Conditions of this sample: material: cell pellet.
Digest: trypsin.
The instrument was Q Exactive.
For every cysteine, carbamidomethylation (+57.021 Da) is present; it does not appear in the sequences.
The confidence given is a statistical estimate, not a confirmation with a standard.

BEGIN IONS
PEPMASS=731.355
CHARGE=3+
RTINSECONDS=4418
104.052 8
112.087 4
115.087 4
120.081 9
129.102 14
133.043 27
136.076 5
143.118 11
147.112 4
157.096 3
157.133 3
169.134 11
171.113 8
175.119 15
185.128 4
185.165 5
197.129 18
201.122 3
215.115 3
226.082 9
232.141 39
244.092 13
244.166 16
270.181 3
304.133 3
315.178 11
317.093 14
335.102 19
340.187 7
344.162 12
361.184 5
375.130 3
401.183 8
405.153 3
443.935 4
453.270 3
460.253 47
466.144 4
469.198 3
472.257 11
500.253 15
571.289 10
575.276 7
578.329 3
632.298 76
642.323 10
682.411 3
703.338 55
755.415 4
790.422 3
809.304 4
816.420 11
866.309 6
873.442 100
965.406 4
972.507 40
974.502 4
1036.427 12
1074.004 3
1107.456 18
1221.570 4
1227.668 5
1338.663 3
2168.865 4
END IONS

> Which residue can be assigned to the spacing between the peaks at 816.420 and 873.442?
The match is glycine (G): gap 57.022, residue mass 57.021.

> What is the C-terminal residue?
R, that is, arginine.

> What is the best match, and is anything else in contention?
#1 SSCMPVM[Oxidation]GVAAIVGLAGDVEGR (prob. 0.95)

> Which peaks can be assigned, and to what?
175.12  y1
232.14  y2
361.18  y3
460.25  y4
575.28  y5
632.30  y6
703.34  y7
816.42  y8
873.44  y9
972.51  y10
1227.67  y13
335.10  b3
466.14  b4
809.30  b7
866.31  b8
1036.43  b10
1107.46  b11
215.12  y2-NH3
344.16  y3-NH3
317.09  b3-H2O
129.10  internal GV-CO
143.12  internal VA-CO
157.10  internal GV
157.13  internal AI-CO
169.13  internal PV-CO
171.11  internal VA
185.13  internal AI
197.13  internal PV
244.09  internal AGD
270.18  internal IVG
304.13  internal VM[Oxidation]G
401.18  internal PVM[Oxidation]G
500.25  internal PVM[Oxidation]GV
571.29  internal PVM[Oxidation]GVA
104.05  M immonium
112.09  R-NH3 immonium
133.04  C(cam) immonium

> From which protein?
Chemotaxis protein CheX (cheX, A0A0B7GUY3, Treponema phagedenis), residues 34 to 55.

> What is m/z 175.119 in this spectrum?
That's y1 at m/z 175.119, in other words the last residue (R), charge 1+.

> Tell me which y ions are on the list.
y1, y2, y3, y4, y5, y6, y7, y8, y9, y10 and y13.

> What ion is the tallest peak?
The peak at m/z 873.442 comes from y9, that is, the last 9 residues (GLAGDVEGR), charge 1+.